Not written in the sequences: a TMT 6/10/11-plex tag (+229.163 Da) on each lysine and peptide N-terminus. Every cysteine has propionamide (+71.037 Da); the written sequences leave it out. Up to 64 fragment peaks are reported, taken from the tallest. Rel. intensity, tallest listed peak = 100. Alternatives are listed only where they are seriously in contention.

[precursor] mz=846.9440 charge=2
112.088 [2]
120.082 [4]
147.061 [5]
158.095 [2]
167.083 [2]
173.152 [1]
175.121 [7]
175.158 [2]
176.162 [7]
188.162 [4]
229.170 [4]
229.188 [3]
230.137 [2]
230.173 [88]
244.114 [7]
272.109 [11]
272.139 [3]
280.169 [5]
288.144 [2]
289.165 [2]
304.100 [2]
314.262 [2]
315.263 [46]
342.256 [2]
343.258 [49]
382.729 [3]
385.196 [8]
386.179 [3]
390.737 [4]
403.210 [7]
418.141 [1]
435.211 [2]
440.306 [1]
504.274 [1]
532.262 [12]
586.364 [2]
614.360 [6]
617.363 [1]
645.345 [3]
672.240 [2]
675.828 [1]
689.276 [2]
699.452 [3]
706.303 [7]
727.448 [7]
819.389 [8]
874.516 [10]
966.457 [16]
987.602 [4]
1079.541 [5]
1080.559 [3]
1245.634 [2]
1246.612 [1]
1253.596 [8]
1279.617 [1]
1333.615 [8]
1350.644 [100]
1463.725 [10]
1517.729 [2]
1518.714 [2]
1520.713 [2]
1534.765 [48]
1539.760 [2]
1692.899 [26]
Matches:
* LPCIFICENNR | firm
PTMs: only the fixed ones; Molecular formula: C71[13C]4H122N19[15N]O20S2; Error: +2.6 ppm; Matched intensity: 79%; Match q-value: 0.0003; From protein: Pyruvate dehydrogenase E1 component subunit alpha, somatic form, mitochondrial (Pdha1, P35486)
Annotated peaks: immonium R-NH3 (112.088) | immonium F (120.082) | y1-NH3 (158.095) | y1 (175.121) | cleaved tag (230.173) | int. PC-CO (244.114) | int. PC (272.109) | y2-NH3 (272.139) | int. CI (288.144) | y2 (289.165) | int. CE (304.100) | a1 (315.263) | b1 (343.258) | y3-H2O (385.196) | y3-NH3 (386.179) | y3 (403.210) | int. CEN (418.141) | int. CIF (435.211) | int. PCIF (532.262) | a3 (586.364) | b3 (614.360) | y10^2 (675.828) | y5-NH3 (689.276) | a4 (699.452) | y5 (706.303) | b4 (727.448) | y6 (819.389) | b5 (874.516) | y7 (966.457) | b6 (987.602) | y8 (1079.541) | y9 (1253.596) | y10-NH3 (1333.615) | y10 (1350.644) | precursor (1692.899)

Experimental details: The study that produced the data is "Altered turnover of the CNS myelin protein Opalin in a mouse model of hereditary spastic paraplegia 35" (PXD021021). Material from Mus musculus was analysed. Proteolysis was carried out with trypsin. Run on LTQ Orbitrap Velos. Charge deconvolution was applied to those fragments whose charge was readable.